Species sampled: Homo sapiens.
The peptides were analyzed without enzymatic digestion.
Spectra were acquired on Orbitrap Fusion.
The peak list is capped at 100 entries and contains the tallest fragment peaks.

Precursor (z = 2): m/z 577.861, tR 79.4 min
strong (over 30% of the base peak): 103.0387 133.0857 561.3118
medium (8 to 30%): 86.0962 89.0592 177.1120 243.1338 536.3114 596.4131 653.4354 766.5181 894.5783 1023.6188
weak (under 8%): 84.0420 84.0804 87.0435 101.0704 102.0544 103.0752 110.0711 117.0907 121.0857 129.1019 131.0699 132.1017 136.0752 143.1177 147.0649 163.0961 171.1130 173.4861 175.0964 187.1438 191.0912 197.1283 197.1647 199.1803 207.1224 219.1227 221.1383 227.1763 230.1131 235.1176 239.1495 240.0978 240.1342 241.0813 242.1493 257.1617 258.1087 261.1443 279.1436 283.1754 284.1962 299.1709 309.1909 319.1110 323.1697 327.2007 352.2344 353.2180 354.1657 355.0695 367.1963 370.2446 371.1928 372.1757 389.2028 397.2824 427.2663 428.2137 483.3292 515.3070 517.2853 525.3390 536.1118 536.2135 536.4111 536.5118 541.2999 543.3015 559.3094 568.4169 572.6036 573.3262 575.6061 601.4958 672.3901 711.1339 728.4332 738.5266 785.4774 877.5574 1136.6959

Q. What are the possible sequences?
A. KQILLGIQEL (99%)

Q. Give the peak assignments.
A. 132.1017 (y1), 261.1443 (y2), 389.2028 (y3), 559.3094 (y5), 672.3901 (y6), 785.4774 (y7), 257.1617 (b2), 370.2446 (b3), 483.3292 (b4), 596.4131 (b5), 653.4354 (b6), 766.5181 (b7), 894.5783 (b8), 1023.6188 (b9), 243.1338 (y2-H2O), 371.1928 (y3-H2O), 372.1757 (y3-NH3), 541.2999 (y5-H2O), 239.1495 (b2-H2O), 240.1342 (b2-NH3), 352.2344 (b3-H2O), 353.2180 (b3-NH3), 877.5574 (b8-NH3), 568.4169 (a5), 738.5266 (a7), 284.1962 (internal LLG), 299.1709 (internal GIQ), 397.2824 (internal ILLG), 428.2137 (internal GIQE), 84.0804 (imm. K-NH3), 86.0962 (imm. L/I), 101.0704 (imm. Q), 102.0544 (imm. E)

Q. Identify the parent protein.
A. SUMO-conjugating enzyme UBC9 (UBE2I, P63279), residues 110 to 119.